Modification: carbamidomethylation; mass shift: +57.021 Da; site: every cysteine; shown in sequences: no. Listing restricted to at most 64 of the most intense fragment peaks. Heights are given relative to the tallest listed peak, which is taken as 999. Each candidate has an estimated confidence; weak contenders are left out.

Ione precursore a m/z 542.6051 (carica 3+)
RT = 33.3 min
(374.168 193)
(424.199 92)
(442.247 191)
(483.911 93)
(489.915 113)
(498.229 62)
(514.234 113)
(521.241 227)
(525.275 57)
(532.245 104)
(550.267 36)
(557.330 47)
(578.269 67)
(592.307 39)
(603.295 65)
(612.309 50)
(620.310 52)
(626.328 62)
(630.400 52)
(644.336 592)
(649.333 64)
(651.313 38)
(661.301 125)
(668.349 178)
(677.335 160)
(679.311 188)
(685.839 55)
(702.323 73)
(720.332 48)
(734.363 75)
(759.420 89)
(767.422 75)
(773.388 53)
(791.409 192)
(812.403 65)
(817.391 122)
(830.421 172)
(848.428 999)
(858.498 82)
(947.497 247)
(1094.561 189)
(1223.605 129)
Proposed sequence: TGPFEFVGFTTSAHK, near certain
PTMs: none | Molecular formula: C76H108N18O22 | Monoisotopic mass: 1624.7886 Da | Explained intensity: 76% | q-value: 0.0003 | Measured neutral mass: 1624.793 Da | Order not shown by the fragments: T1-G2, S12-K15
Fragment matches: 442.247 (y4+), 489.915 (y13+++), 514.234 (b5-H2O+), 521.241 (PFEF internal), 525.275 (y5-H2O+), 532.245 (b5+), 603.295 (y11-H2O++), 612.309 (y11++), 620.310 (PFEFV internal), 626.328 (y6-H2O+), 644.336 (y6+), 651.313 (a6+), 661.301 (b6-H2O+), 677.335 (y12-NH3++), 679.311 (b6+), 685.839 (y12++), 734.363 (y13++), 773.388 (y7-H2O+), 791.409 (y7+), 817.391 (b8-H2O+), 830.421 (y8-H2O+), 848.428 (y8+), 947.497 (y9+), 1094.561 (y10+), 1223.605 (y11+)

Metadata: Organism of origin: Arabidopsis thaliana. Conditions of this sample: material: rosette leaf, StrepTactin affinity eluate. The protease used was trypsin. Acquisition was done on Q Exactive.